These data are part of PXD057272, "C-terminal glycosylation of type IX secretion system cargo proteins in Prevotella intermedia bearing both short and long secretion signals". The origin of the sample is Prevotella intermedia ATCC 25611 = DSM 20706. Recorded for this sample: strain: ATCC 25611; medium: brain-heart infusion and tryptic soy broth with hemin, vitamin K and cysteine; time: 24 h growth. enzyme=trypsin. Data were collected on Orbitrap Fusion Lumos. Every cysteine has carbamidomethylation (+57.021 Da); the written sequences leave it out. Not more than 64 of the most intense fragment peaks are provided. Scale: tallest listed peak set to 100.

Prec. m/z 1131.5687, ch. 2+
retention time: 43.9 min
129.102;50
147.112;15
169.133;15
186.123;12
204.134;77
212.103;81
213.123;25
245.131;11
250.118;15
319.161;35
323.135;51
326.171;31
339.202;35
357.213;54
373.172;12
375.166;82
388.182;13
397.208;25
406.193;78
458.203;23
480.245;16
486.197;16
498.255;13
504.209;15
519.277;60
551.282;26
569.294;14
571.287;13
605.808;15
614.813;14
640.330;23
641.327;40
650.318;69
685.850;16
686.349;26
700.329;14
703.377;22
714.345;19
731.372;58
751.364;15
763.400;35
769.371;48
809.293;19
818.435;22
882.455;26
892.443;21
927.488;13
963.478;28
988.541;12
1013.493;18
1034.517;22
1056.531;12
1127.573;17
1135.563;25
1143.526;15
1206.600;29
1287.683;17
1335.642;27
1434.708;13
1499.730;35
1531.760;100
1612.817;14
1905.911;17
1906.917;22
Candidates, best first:
  KVEPNYPVEATAAEIMLSDGK (confident, 99%)
PTMs: none; Precursor error: -0.9 ppm; Explained intensity: 80%; Neutral mass: 2261.123 Da
Fragment ions: 147.112 -> y1 +K, 204.134 -> y2 +G, 319.161 -> y3 +D, 406.193 -> y4 +S, 519.277 -> y5 +L, 650.318 -> y6 +M, 763.400 -> y7 +I, 892.443 -> y8 +E, 963.478 -> y9 +A, 1034.517 -> y10 +A, 1135.563 -> y11 +T, 1206.600 -> y12 +A, 1335.642 -> y13 +E, 1434.708 -> y14 +V, 1531.760 -> y15 +P, 1905.911 -> y18 +PNY, 357.213 -> b3 +KVE, 731.372 -> b6 +PNY, 927.488 -> b8 +PV, 1056.531 -> b9 +E, 1127.573 -> b10 +A, 614.813 -> b11^2 +T, 685.850 -> b13^2 +AA, 1499.730 -> b14 +E, 1612.817 -> b15 +I, 129.102 -> y1-H2O, 186.123 -> y2-H2O, 388.182 -> y4-H2O, 339.202 -> b3-H2O, 551.282 -> b5-NH3, 714.345 -> b6-NH3, 605.808 -> b11-H2O^2, 641.327 -> b12-H2O^2, 703.377 -> a6, 212.103 -> internal PN, 245.131 -> internal IM, 326.171 -> internal VEP, 373.172 -> internal EATA, 375.166 -> internal PNY, 397.208 -> internal PVEA, 498.255 -> internal PVEAT, 504.209 -> internal EPNY, 569.294 -> internal PVEATA, 571.287 -> internal PNYPV, 700.329 -> internal PNYPVE, 686.349 -> b13^2 isotope, 1906.917 -> y18 isotope